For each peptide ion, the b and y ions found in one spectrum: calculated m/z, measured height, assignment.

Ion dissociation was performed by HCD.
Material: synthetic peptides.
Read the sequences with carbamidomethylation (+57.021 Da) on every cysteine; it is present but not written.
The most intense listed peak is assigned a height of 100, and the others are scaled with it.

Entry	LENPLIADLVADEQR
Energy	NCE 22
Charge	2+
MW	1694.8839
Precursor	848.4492
#,mz,Abundance,assignment
1,175.119,16,y1
2,243.134,18,b2
3,303.178,11,y2
4,357.177,38,b3
5,432.220,10,y3
6,454.230,4,b4
7,547.247,25,y4
8,567.314,30,b5
9,618.284,45,y5
10,670.364,60,y12(2+)
11,680.398,64,b6
12,717.353,31,y6
13,727.386,67,y13(2+)
14,751.435,21,b7
15,791.907,9,y14(2+)
16,830.437,31,y7
17,866.462,9,b8
18,945.464,41,y8
19,979.546,11,b9
20,1016.501,100,y9
21,1078.614,19,b10
22,1129.585,36,y10
23,1149.651,12,b11
24,1339.722,39,y12

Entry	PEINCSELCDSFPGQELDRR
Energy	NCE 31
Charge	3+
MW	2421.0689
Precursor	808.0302
#,mz,Abundance,assignment
1,166.114,19,y2(2+)
2,175.119,14,y1
3,227.103,100,b2
4,331.220,26,y2
5,340.187,21,b3
6,454.230,11,b4
7,485.757,18,y8(2+)
8,602.807,43,y10(2+)
9,614.260,2,b5
10,660.321,5,y11(2+)
11,740.336,15,y12(2+)
12,796.878,18,y13(2+)
13,861.399,10,y14(2+)
14,904.915,28,y15(2+)
15,970.506,5,y8
16,984.931,29,y16(2+)
17,1041.952,50,y17(2+)
18,1098.494,52,y18(2+)
19,1163.015,20,y19(2+)
20,1204.607,6,y10

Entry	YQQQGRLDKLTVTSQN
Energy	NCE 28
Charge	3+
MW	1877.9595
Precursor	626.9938
#,mz,Abundance,assignment
1,133.061,100,y1
2,261.119,16,y2
3,292.129,62,b2
4,348.151,7,y3
5,381.188,2,b6(2+)
6,420.188,9,b3
7,449.199,7,y4
8,495.244,2,b8(2+)
9,548.246,5,b4
10,559.291,5,b9(2+)
11,559.806,1,y10(2+)
12,615.833,8,b10(2+)
13,649.315,4,y6
14,666.357,16,b11(2+)
15,666.367,16,y12(2+)
16,715.891,18,b12(2+)
17,730.397,8,y13(2+)
18,761.369,4,b6
19,762.399,3,y7
20,766.415,22,b13(2+)
21,794.426,47,y14(2+)
22,809.931,25,b14(2+)
23,858.455,9,y15(2+)
24,873.960,31,b15(2+)
25,874.453,33,b7
26,989.480,10,b8
27,1230.659,2,b10

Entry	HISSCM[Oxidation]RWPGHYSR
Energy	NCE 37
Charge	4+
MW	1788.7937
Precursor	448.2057
#,mz,Abundance,assignment
1,175.119,62,y1
2,251.150,45,b2
3,262.151,30,y2
4,281.640,25,y4(2+)
5,338.182,6,b3
6,358.677,7,y6(2+)
7,425.214,100,y3
8,562.273,20,y4
9,614.771,6,b10(2+)
10,619.295,22,y5
11,716.347,30,y6
12,902.427,5,y7

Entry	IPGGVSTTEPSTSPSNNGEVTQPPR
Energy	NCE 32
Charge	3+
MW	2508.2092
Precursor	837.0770
#,mz,Abundance,assignment
1,175.119,19,y1
2,272.172,6,y2
3,369.224,100,y3
4,424.255,8,b5
5,497.283,11,y4
6,598.331,40,y5
7,648.321,19,y12(2+)
8,697.399,38,y6
9,826.442,16,y7
10,842.425,52,b9
11,883.463,43,y8
12,997.506,18,y9
13,1111.549,12,y10
14,1198.570,12,y24(2+)
15,1198.581,12,y11
16,1214.590,7,b13
17,1295.634,40,y12
18,1382.666,7,y13

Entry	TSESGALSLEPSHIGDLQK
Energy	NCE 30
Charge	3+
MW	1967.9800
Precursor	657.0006
#,mz,Abundance,assignment
1,147.113,20,y1
2,189.087,69,b2
3,275.171,5,y2
4,318.130,11,b3
5,388.255,13,y3
6,405.162,9,b4
7,405.727,3,y7(2+)
8,497.769,59,y9(2+)
9,560.304,21,y5
10,562.291,8,y10(2+)
11,618.833,17,y11(2+)
12,662.349,74,y12(2+)
13,673.388,15,y6
14,718.891,39,y13(2+)
15,754.409,16,y14(2+)
16,782.920,34,y15(2+)
17,810.447,9,y7
18,826.436,53,y16(2+)
19,890.957,32,y17(2+)
20,897.479,8,y8
21,934.473,9,y18(2+)
22,994.532,100,y9
23,1123.574,19,y10
24,1236.658,13,y11
25,1323.690,16,y12

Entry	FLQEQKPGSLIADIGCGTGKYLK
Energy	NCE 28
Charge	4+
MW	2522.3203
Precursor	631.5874
#,mz,Abundance,assignment
1,147.113,13,y1
2,260.197,4,y2
3,261.160,38,b2
4,389.218,12,b3
5,423.260,4,y3
6,463.742,6,y8(2+)
7,465.915,3,y13(3+)
8,492.253,12,y9(2+)
9,508.264,3,b9(2+)
10,518.261,5,b4
11,548.795,23,y10(2+)
12,564.806,3,b10(2+)
13,583.978,12,y17(3+)
14,606.308,12,y11(2+)
15,626.677,5,y18(3+)
16,641.827,36,y12(2+)
17,646.320,5,b5
18,669.363,5,y19(3+)
19,698.369,19,y13(2+)
20,701.030,3,b20(3+)
21,712.377,18,y20(3+)
22,714.380,7,b13(2+)
23,754.911,4,y14(2+)
24,755.063,93,y21(3+)
25,755.384,100,b21(3+)
26,766.446,10,y7
27,774.414,12,b6
28,792.758,14,y22(3+)
29,798.427,4,y15(2+)
30,826.937,4,y16(2+)
31,875.464,29,y17(2+)
32,926.476,5,y8
33,939.511,3,y18(2+)
34,983.498,17,y9
35,1096.582,4,y10
36,1211.609,4,y11
37,1282.646,4,y12